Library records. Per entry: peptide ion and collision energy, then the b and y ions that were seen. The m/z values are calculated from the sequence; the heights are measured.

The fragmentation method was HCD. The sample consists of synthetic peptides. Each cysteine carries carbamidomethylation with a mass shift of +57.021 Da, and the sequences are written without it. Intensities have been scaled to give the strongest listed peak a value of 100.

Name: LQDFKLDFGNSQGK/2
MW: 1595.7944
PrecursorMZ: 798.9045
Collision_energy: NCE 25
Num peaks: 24
147.1128 14 y1
204.1343 37 y2
242.1499 50 b2
332.1928 15 y3
357.1768 65 b3
419.2249 20 y4
504.2453 21 b4
533.2678 16 y5
590.2892 23 y6
620.8196 44 y11++
632.3402 15 b5
678.3331 70 y12++
737.3577 64 y7
742.3624 33 y13++
745.4243 28 b6
852.3846 69 y8
860.4512 38 b7
965.4687 100 y9
1007.5197 15 b8
1093.5636 39 y10
1178.5841 7 b10
1240.6321 30 y11
1355.6591 60 y12
1393.6747 16 b12

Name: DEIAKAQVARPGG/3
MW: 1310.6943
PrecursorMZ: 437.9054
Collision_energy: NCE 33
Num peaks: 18
133.0608 4 y2
230.1135 23 y3
245.0768 76 b2
358.1609 3 b3
378.2116 1 y8++
386.2146 14 y4
428.2322 1 b8++
442.2591 80 y9++
457.2518 67 y5
477.7776 95 y10++
534.3196 44 y11++
556.3202 51 y6
598.8409 2 y12++
628.3301 1 b6
684.3787 49 y7
755.4158 100 y8
883.5108 10 y9
954.5479 3 y10

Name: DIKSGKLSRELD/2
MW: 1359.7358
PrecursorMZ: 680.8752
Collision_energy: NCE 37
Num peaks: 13
134.0448 4 y1
444.2453 10 b4
502.7722 6 y9++
557.8144 9 b10++
566.8196 38 y10++
619.3046 14 y5
623.3617 10 y11++
629.3617 5 b6
732.3887 24 y6
860.4836 10 y7
917.5051 37 y8
1004.5371 100 y9
1132.6321 17 y10

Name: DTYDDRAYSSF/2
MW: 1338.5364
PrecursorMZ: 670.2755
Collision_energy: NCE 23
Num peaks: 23
166.0863 76 y1
217.0819 31 b2
253.1183 80 y2
340.1503 39 y3
380.1452 4 b3
495.1722 6 b4
500.7040 6 b8++
503.2137 8 y4
544.2200 15 b9++
562.2382 34 y9++
574.2507 4 y5
587.7360 9 b10++
610.1991 2 b5
612.7620 3 y10++
730.3519 6 y6
766.3002 8 b6
837.3373 23 b7
845.3788 15 y7
960.4058 47 y8
1000.4007 100 b8
1087.4327 84 b9
1123.4691 56 y9
1174.4647 51 b10

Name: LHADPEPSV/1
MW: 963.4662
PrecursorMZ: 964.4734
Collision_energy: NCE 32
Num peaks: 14
205.1183 6 y2
251.1503 67 b2
302.1711 100 y3
322.1874 33 b3
431.2137 4 y4
437.2143 85 b4
528.2664 29 y5
534.2671 7 b5
643.2933 9 y6
663.3097 54 b6
714.3304 3 y7
760.3624 1 b7
847.3945 3 b8
851.3893 13 y8